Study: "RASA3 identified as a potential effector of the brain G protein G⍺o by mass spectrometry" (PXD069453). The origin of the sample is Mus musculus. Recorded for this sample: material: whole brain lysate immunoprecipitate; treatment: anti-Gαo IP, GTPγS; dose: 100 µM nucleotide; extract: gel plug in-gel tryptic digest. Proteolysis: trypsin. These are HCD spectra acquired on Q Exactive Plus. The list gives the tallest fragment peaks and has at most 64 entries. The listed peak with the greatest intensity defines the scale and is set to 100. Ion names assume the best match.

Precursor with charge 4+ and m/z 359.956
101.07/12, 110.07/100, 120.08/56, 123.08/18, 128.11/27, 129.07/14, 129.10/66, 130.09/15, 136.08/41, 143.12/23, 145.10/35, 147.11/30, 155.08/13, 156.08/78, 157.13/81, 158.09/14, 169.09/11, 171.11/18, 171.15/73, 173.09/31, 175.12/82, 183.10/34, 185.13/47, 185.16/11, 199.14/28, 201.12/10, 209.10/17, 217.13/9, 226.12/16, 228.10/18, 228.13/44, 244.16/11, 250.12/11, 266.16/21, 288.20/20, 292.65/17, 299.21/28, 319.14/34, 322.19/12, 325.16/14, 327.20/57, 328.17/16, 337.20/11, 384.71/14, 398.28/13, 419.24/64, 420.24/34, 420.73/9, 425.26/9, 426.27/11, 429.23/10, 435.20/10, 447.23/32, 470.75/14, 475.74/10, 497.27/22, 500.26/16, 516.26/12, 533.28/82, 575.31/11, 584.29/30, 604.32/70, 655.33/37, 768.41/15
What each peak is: 156.08 -> y1, 319.14 -> y2, 447.23 -> y3, 584.29 -> y4, 292.65 -> y4++, 655.33 -> y5, 328.17 -> y5++, 768.41 -> y6, 384.71 -> y6++, 470.75 -> y8++, 199.14 -> b2, 327.20 -> b4, 426.27 -> b5, 429.23 -> y3-H2O, 497.27 -> y9-H2O++, 575.31 -> y11-H2O++, 171.15 -> a2, 299.21 -> a4, 228.13 -> internal VAG, 322.19 -> internal LAH, 337.20 -> internal AHK, 500.26 -> internal AHKY, 110.07 -> immonium H, 136.08 -> immonium Y
Call: VVAGVATALAHKYH
Match confidence: very high, 99%
Molecular formula: C66H105N19O17
Calculated mass: 1435.7936 Da
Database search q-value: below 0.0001
Measured neutral mass: 1435.795 Da
Order not shown by the fragments: A3-G4, T7-A8